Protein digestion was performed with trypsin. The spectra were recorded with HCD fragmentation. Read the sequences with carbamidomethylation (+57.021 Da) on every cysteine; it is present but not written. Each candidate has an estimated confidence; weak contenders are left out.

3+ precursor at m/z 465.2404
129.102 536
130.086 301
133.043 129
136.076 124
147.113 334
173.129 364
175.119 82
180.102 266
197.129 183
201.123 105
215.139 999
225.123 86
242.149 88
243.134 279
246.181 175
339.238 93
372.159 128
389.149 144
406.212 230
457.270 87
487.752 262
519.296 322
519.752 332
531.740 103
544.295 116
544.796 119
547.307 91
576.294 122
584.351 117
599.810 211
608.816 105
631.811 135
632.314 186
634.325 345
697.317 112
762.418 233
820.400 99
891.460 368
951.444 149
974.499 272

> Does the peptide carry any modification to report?
Yes, the peptide is modified: oxidation on M4.

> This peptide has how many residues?
Peptide length = 11 residues.

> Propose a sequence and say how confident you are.
LELM[+15.9949]EKDLCVK - very strong

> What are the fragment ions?
147.11 y1
246.18 y2
406.21 y3
519.30 y4
634.33 y5
762.42 y6
891.46 y7
519.75 y8^2
576.29 y9^2
243.13 b2
129.10 y1-H2O
130.09 y1-NH3
974.50 y8-CH4SO
487.75 y8-CH4SO^2
544.30 y9-CH4SO^2
631.81 y10-H2O^2
225.12 b2-H2O
215.14 a2
389.15 internal DLC
133.04 C(cam) immonium
544.80 y9-CH4SO^2 isotope
632.31 y10-H2O^2 isotope

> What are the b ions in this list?
b2.

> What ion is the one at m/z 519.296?
That's y4 at m/z 519.296, in other words the last 4 residues (LCVK), charge 1+.

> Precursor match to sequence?
Theory gives m/z 465.2404; the error is then +0.1 ppm.

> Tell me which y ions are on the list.
y1, y2, y3, y4, y5, y6, y7, y8 and y9.